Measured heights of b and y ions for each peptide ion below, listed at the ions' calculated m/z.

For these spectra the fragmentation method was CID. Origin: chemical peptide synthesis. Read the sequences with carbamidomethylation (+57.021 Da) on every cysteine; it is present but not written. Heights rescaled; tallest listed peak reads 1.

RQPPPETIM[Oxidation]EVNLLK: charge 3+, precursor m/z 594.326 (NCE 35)
187.1441   0.01 [y3^2], 191.6135   0.01 [b3^2], 240.1399   0.01 [b4^2], 244.1656   0.01 [y4^2], 260.1969   0.07 [y2], 285.1670   0.08 [b2],
288.6663   0.01 [b5^2], 293.6998   0.01 [y5^2], 353.1876   0.02 [b6^2], 373.2809   0.05 [y3], 382.2197   0.02 [b3], 403.7114   0.04 [b7^2],
431.7388   0.16 [y7^2], 460.2534   0.19 [b8^2], 479.2725   0.02 [b4], 487.3239   0.13 [y4], 488.2808   0.13 [y8^2], 533.7711   0.25 [b9^2],
538.8046   0.05 [y9^2], 576.3253   0.08 [b5], 586.3923   0.12 [y5], 647.8267   0.25 [b11^2], 700.3787   0.02 [y12^2], 704.8481   0.18 [b12^2],
705.3679   0.18 [b6], 715.4349   0.18 [y6], 748.9051   0.09 [y13^2], 761.3901   0.20 [b13^2], 806.4155   0.07 [b7], 817.9322   1.00 [b14^2],
862.4703   0.39 [y7], 919.4996   0.06 [b8], 975.5543   0.02 [y8], 1066.5350   0.01 [b9], 1076.6021   0.02 [y9], 1205.6447   0.01 [y10],
1302.6974   0.01 [y11]

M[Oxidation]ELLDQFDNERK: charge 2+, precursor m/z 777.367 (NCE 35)
277.0853   0.11 [b2], 303.2139   0.10 [y2], 390.1693   0.40 [b3], 432.2565   0.04 [y3], 468.7303   0.03 [y7^2], 503.2534   0.12 [b4],
526.2438   0.04 [y8^2], 546.2994   0.48 [y4], 582.7858   0.04 [y9^2], 618.2803   0.30 [b5], 639.3279   0.39 [y10^2], 661.3264   0.17 [y5],
703.8492   0.04 [y11^2], 704.3141   0.10 [b11^2], 746.3389   1.00 [b6], 808.3948   0.21 [y6], 893.4073   0.05 [b7], 936.4534   0.68 [y7],
1008.4343   0.20 [b8], 1051.4803   0.36 [y8], 1122.4772   0.01 [b9], 1164.5643   0.24 [y9], 1251.5198   0.06 [b10], 1277.6484   0.05 [y10],
1406.6910   0.01 [y11], 1407.6208   0.04 [b11]

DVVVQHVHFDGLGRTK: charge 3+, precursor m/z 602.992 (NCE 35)
215.1026   0.14 [b2], 231.1452   0.01 [y4^2], 248.1605   0.01 [y2], 314.1711   0.11 [b3], 316.1979   0.04 [y6^2], 389.2163   0.01 [b7^2],
404.2616   0.01 [y3], 413.2395   0.03 [b4], 447.2456   0.05 [y8^2], 457.7458   0.05 [b8^2], 461.2831   0.05 [y4], 515.7751   0.07 [y9^2],
541.2980   0.02 [b5], 565.3093   0.09 [y10^2], 574.3671   0.05 [y5], 588.7935   0.08 [b10^2], 617.3042   0.03 [b11^2], 631.3886   0.12 [y6],
633.8387   0.14 [y11^2], 673.8462   0.02 [b12^2], 678.3569   0.03 [b6], 697.8680   0.29 [y12^2], 702.3569   0.01 [b13^2], 746.4155   0.07 [y7],
747.4022   0.88 [y13^2], 777.4254   0.04 [b7], 780.4075   0.03 [b14^2], 796.9364   1.00 [y14^2], 830.9313   0.03 [b15^2], 846.4706   0.05 [y15^2],
893.4839   0.06 [y8], 914.4843   0.02 [b8], 1030.5428   0.03 [y9], 1061.5527   0.01 [b9], 1129.6113   0.01 [y10], 1176.5796   0.01 [b10],
1233.6011   0.01 [b11], 1266.6702   0.01 [y11]

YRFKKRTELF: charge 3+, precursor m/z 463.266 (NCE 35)
166.0863   0.22 [y1], 234.1237   0.01 [b3^2], 279.1703   0.03 [y2], 298.1712   0.01 [b4^2], 320.1717   0.03 [b2], 333.1845   0.01 [y5^2],
362.2187   0.03 [b5^2], 397.2320   0.04 [y6^2], 408.2129   0.84 [y3], 440.2692   0.07 [b6^2], 461.2794   0.01 [y7^2], 467.2401   0.01 [b3],
490.7931   0.02 [b7^2], 509.2606   0.01 [y4], 534.8137   0.02 [y8^2], 555.3143   0.34 [b8^2], 595.3351   0.04 [b4], 611.8564   1.00 [b9^2],
612.8642   0.67 [y9^2], 665.3617   0.03 [y5], 723.4301   0.01 [b5], 793.4567   0.01 [y6], 921.5516   0.01 [y7]

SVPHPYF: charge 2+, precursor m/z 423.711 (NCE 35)
166.0863   0.02 [y1], 187.1077   0.47 [b2], 211.1133   0.01 [b4^2], 259.6397   0.01 [b5^2], 282.1343   0.01 [y4^2], 284.1605   0.01 [b3],
329.1496   0.01 [y2], 380.1949   0.01 [y6^2], 426.2024   0.01 [y3], 518.2722   0.01 [b5], 563.2612   0.01 [y4], 660.3140   1.00 [y5],
681.3355   0.03 [b6], 759.3824   0.01 [y6]

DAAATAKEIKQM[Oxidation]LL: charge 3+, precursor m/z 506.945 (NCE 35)
187.0713   0.12 [b2], 245.1860   0.18 [y2], 258.1085   0.10 [b3], 315.1663   0.01 [b7^2], 324.6911   0.01 [y5^2], 329.1456   0.06 [b4],
381.2331   0.01 [y6^2], 430.1932   0.04 [b5], 436.2296   0.11 [b9^2], 500.2771   0.04 [b10^2], 501.2303   0.05 [b6], 509.8019   0.01 [y8^2],
520.2800   0.01 [y4], 545.3204   0.09 [y9^2], 564.3064   0.02 [b11^2], 595.8443   0.32 [y10^2], 629.3253   0.06 [b7], 631.3629   0.56 [y11^2],
637.8241   0.31 [b12^2], 648.3749   0.03 [y5], 666.8814   1.00 [y12^2], 694.3661   0.66 [b13^2], 702.4000   0.01 [y13^2], 758.3679   0.03 [b8],
761.4590   0.01 [y6], 871.4520   0.08 [b9], 890.5016   0.01 [y7], 1018.5966   0.01 [y8]

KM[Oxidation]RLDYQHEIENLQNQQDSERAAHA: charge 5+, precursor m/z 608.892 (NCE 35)
185.0977   0.01 [y4^2], 220.7881   0.01 [b5^3], 227.1139   0.05 [y2], 263.1483   0.02 [y5^2], 273.1650   0.01 [b4^2], 275.1425   0.01 [b6^3],
276.1376   0.01 [b2], 286.1351   0.01 [y8^3], 298.1510   0.02 [y3], 330.6785   0.05 [b5^2], 363.5150   0.02 [b8^3], 369.1881   0.02 [y4],
371.1855   0.10 [y7^2], 371.5075   0.10 [y10^3], 406.5292   0.14 [b9^3], 409.5218   0.08 [y11^3], 412.2102   0.01 [b6^2], 428.6990   0.06 [y8^2],
432.2387   0.01 [b3], 444.2239   0.18 [b10^3], 452.2080   0.10 [y12^3], 476.2395   0.02 [b7^2], 487.2381   0.28 [b11^3], 489.9027   0.15 [y13^3],
492.7283   0.14 [y9^2], 525.2524   0.63 [b12^3], 525.2892   0.63 [y5], 544.7689   0.18 [b8^2], 545.3228   0.18 [b4], 556.7576   0.15 [y10^2],
562.9471   0.85 [b13^3], 570.9312   0.06 [y15^3], 605.6333   0.01 [b14^3], 609.2902   0.01 [b9^2], 613.7791   0.14 [y11^2], 643.6476   0.13 [b15^3],
654.3318   0.03 [y6], 660.3497   0.10 [b5], 665.8323   0.13 [b10^2], 677.8083   0.64 [y12^2], 686.3338   0.13 [b16^3], 697.3264   0.03 [y18^3],
729.0200   0.13 [b17^3], 730.3536   0.24 [b11^2], 734.3504   0.10 [y13^2], 741.3638   0.07 [y7], 767.3623   0.06 [b18^3], 787.3750   1.00 [b12^2],
791.3718   0.21 [y14^2], 794.3670   0.06 [y20^3], 796.3730   0.03 [b19^3], 823.4131   0.01 [b6], 839.3872   0.09 [b20^3], 843.9171   0.48 [b13^2],
855.8931   0.25 [y15^2], 856.3907   0.25 [y8], 870.4040   0.02 [y22^3], 891.4209   0.01 [b21^3], 907.9464   0.14 [b14^2], 912.4352   0.10 [y16^2],
922.4377   0.01 [y23^3], 951.4717   0.01 [b7], 964.9678   0.02 [b15^2], 971.4495   0.01 [y24^3], 984.4493   0.06 [y9], 984.4653   0.06 [b24^3],
1045.4860   0.01 [y18^2], 1088.5305   0.01 [b8], 1109.5153   0.01 [y19^2], 1112.5079   0.01 [y10], 1150.5398   0.01 [b18^2], 1191.0469   0.01 [y20^2],
1226.5509   0.01 [y11], 1258.5771   0.01 [b20^2], 1330.6572   0.01 [b10]

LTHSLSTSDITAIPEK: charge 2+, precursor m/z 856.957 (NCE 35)
276.1554   0.01 [y2], 352.1979   0.04 [b3], 373.2082   0.72 [y3], 414.2165   0.02 [b8^2], 439.2299   0.07 [b4], 486.2922   0.12 [y4],
487.2637   0.05 [y9^2], 528.2720   0.04 [b10^2], 537.7875   0.01 [y10^2], 552.3140   0.14 [b5], 557.3293   0.10 [y5], 581.3035   0.08 [y11^2],
614.3144   0.04 [b12^2], 639.3461   0.13 [b6], 658.3770   0.12 [y6], 681.3616   0.06 [y13^2], 719.3828   0.03 [b14^2], 740.3937   0.17 [b7],
749.8910   0.63 [y14^2], 771.4611   0.12 [y7], 783.9041   0.09 [b15^2], 800.4149   0.15 [y15^2], 827.4258   0.10 [b8], 886.4880   0.11 [y8],
942.4527   0.07 [b9], 973.5201   0.11 [y9], 1055.5367   0.12 [b10], 1074.5677   0.13 [y10], 1156.5845   0.09 [b11], 1161.5997   0.34 [y11],
1227.6216   0.14 [b12], 1274.6838   0.13 [y12], 1340.7056   1.00 [b13], 1361.7158   0.14 [y13], 1437.7584   0.02 [b14], 1566.8010   0.06 [b15]

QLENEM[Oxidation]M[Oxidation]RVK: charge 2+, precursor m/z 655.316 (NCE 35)
242.1499   0.01 [b2], 246.1812   0.01 [y2], 348.6802   0.01 [y5^2], 371.1925   0.01 [b3], 402.2823   0.01 [y3], 413.2015   0.01 [y6^2],
470.2230   0.03 [y7^2], 485.2354   0.01 [b4], 532.7286   0.01 [b8^2], 534.7443   0.02 [y8^2], 549.3177   0.01 [y4], 582.2628   0.14 [b9^2],
591.2863   0.14 [y9^2], 614.2780   1.00 [b5], 696.3531   0.02 [y5], 761.3134   0.01 [b6], 825.3958   0.01 [y6], 939.4387   0.04 [y7],
1064.4500   0.01 [b8], 1068.4812   0.02 [y8], 1163.5183   0.02 [b9], 1181.5653   0.01 [y9]

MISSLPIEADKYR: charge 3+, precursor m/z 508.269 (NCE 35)
175.1190   0.01 [y1], 233.6423   0.01 [y3^2], 245.1318   0.08 [b2], 326.6743   0.01 [y5^2], 332.1638   0.01 [b3], 338.1823   0.01 [y2],
391.1956   0.01 [y6^2], 419.1959   0.01 [b4], 447.7376   0.01 [y7^2], 466.2773   0.01 [y3], 496.2640   0.06 [y8^2], 532.2800   0.01 [b5],
552.8060   0.02 [y9^2], 581.3042   0.01 [y4], 593.3128   0.01 [b11^2], 596.3220   0.04 [y10^2], 629.3327   0.01 [b6], 639.8381   1.00 [y11^2],
652.3413   0.01 [y5], 696.3801   0.12 [y12^2], 742.4167   0.01 [b7], 781.3839   0.01 [y6], 894.4680   0.01 [y7], 942.4965   0.01 [b9],
991.5208   0.01 [y8], 1057.5234   0.01 [b10]

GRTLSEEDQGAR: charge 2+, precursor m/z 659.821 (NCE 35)
214.1299   0.02 [b2], 303.1775   0.01 [y3], 315.1775   0.05 [b3], 322.6718   0.01 [b6^2], 338.1565   0.01 [y6^2], 428.2616   0.03 [b4],
431.2361   0.98 [y4], 444.7065   0.02 [b8^2], 446.1938   0.01 [y8^2], 502.7358   0.08 [y9^2], 515.2936   0.04 [b5], 537.2465   0.03 [b10^2],
546.2631   0.13 [y5], 553.2596   0.04 [y10^2], 631.3102   0.07 [y11^2], 644.3362   0.15 [b6], 675.3057   0.11 [y6], 773.3788   0.11 [b7],
804.3483   0.08 [y7], 888.4058   1.00 [b8], 891.3802   0.16 [y8], 1004.4644   0.10 [y9], 1016.4644   0.04 [b9], 1073.4858   0.03 [b10],
1105.5120   0.14 [y10], 1144.5229   0.07 [b11]